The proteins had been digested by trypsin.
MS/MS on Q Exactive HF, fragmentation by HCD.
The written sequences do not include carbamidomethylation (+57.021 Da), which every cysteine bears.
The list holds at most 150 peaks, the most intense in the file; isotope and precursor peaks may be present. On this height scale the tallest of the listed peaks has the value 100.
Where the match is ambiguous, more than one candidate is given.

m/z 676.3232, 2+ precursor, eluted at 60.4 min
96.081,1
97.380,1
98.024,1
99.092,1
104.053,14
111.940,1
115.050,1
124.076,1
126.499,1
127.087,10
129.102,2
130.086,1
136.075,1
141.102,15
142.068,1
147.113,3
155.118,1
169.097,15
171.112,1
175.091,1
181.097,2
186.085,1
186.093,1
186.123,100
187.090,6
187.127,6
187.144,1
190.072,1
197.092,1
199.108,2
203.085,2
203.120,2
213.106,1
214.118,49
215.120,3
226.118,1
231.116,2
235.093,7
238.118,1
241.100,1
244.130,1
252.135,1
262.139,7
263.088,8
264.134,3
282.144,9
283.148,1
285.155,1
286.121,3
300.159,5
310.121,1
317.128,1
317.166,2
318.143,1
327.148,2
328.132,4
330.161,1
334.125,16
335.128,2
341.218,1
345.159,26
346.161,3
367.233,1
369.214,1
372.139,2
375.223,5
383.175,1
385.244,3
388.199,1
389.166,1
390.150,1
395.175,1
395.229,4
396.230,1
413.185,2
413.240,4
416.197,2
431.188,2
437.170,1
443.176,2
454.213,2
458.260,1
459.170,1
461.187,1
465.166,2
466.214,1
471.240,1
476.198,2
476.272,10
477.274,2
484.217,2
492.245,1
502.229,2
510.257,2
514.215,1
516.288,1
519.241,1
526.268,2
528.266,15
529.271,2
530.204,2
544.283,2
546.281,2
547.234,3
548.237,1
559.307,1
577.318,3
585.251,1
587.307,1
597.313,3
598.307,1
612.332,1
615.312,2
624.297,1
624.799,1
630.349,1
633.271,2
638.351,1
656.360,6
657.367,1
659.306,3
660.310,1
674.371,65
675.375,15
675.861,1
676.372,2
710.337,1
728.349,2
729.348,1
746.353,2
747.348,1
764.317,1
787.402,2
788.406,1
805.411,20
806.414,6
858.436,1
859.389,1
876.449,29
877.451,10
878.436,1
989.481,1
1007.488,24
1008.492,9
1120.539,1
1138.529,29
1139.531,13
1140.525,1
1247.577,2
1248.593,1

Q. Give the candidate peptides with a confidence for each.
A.
- NVMMAMPTTIDK | 0.99

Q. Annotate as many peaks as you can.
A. {"147.113": "y1", "262.139": "y2", "375.223": "y3", "476.272": "y4", "577.318": "y5", "674.371": "y6", "805.411": "y7", "876.449": "y8", "1007.488": "y9", "1138.529": "y10", "214.118": "b2", "345.159": "b3", "476.198": "b4", "547.234": "b5", "129.102": "y1-H2O", "130.086": "y1-NH3", "244.130": "y2-H2O", "458.260": "y4-H2O", "559.307": "y5-H2O", "656.360": "y6-H2O", "787.402": "y7-H2O", "858.436": "y8-H2O", "989.481": "y9-H2O", "197.092": "b2-NH3", "327.148": "b3-H2O", "328.132": "b3-NH3", "459.170": "b4-NH3", "530.204": "b5-NH3", "186.123": "a2", "317.166": "a3", "519.241": "a5", "171.112": "int. PT-CO", "175.091": "int. MA-CO", "181.097": "int. PT-H2O", "199.108": "int. PT", "203.085": "int. MA", "203.120": "int. VM-CO", "231.116": "int. VM", "235.093": "int. MM-CO", "263.088": "int. MM", "334.125": "int. MMA", "413.240": "int. PTTI", "465.166": "int. MMAM", "528.266": "int. PTTID", "104.053": "imm M", "187.127": "a2 isotope", "215.120": "b2 isotope", "335.128": "int. MMA isotope", "346.161": "b3 isotope", "477.274": "y4 isotope", "529.271": "int. PTTID isotope", "548.237": "b5 isotope", "657.367": "y6-H2O isotope", "675.375": "y6 isotope", "676.372": "y6 2nd isotope", "788.406": "y7-H2O isotope", "806.414": "y7 isotope", "877.451": "y8 isotope", "1008.492": "y9 isotope", "1139.531": "y10 isotope", "1140.525": "y10 2nd isotope"}

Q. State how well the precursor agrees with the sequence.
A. The theoretical m/z is 676.3246, which gives an error of -2.0 ppm.